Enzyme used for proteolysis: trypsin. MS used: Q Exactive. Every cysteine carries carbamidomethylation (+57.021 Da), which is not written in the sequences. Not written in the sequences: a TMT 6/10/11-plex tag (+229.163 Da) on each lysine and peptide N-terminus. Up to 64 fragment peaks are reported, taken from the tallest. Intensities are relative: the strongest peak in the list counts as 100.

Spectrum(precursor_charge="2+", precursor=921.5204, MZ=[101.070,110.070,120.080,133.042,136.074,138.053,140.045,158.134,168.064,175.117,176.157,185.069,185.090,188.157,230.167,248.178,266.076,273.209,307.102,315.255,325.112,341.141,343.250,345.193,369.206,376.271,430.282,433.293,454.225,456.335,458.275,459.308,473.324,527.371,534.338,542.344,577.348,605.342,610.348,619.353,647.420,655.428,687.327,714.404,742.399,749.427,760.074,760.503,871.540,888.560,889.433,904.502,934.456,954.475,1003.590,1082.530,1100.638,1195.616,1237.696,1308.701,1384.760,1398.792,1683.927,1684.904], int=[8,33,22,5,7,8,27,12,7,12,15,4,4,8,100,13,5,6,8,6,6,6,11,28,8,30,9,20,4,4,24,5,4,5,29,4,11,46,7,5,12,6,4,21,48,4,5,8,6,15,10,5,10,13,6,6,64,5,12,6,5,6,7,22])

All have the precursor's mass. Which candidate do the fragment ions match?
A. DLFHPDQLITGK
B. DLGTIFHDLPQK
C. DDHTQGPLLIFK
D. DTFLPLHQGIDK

Answer A: DLFHPDQLITGK. How many b and y ions match? 20 for A, 5 for B, 3 for C and 3 for D.

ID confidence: very high
Fragment assignments: 101.070 -> immonium Q, 110.070 -> immonium H, 120.080 -> immonium F, 230.167 -> whole tag, 341.141 -> int. PDQ, 345.193 -> b1, 376.271 -> y1, 430.282 -> a2, 433.293 -> y2, 454.225 -> int. PDQL, 458.275 -> b2, 534.338 -> y3, 577.348 -> a3, 605.342 -> b3, 610.348 -> y9-H2O^2, 619.353 -> y9^2, 647.420 -> y4, 714.404 -> a4, 742.399 -> b4, 749.427 -> y11^2, 760.503 -> y5, 871.540 -> y6-NH3, 888.560 -> y6, 954.475 -> b6, 1003.590 -> y7, 1082.530 -> b7, 1100.638 -> y8, 1195.616 -> b8, 1237.696 -> y9, 1308.701 -> b9, 1384.760 -> y10